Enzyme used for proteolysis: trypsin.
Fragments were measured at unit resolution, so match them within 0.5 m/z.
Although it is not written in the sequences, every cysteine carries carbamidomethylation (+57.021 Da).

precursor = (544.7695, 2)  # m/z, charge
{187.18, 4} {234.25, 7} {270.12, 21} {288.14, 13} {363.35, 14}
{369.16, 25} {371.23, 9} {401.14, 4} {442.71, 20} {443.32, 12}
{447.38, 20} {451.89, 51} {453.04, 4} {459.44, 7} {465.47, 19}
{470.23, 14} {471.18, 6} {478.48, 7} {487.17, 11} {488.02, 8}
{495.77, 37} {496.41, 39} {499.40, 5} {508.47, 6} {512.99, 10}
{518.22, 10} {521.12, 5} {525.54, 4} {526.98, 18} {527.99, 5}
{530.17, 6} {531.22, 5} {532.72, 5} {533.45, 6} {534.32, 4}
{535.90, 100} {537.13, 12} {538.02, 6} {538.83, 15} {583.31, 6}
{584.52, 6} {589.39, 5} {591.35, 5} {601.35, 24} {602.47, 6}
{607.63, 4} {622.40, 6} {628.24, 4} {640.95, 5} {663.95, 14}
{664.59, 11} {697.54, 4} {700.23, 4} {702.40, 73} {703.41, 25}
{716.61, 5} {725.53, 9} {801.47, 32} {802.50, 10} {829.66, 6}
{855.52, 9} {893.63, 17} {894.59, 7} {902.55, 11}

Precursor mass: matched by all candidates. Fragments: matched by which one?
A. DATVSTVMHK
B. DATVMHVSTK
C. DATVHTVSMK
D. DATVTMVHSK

Pick D, DATVTMVHSK.

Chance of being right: 99%
Identified fragments: y2 (234.25), y3 (371.23), y5 (601.35), y6 (702.40), y7 (801.47), y8 (902.55), y8^2+ (451.89), b2 (187.18), b3 (288.14), b8 (855.52), y5-18 (583.31), b3-18 (270.12), b4-18 (369.16), a6 (591.35), y4 or b5-18 (470.23), precursor-18^2+ (535.90), y5 13C (602.47), y6 13C (703.41), y7 13C (802.50)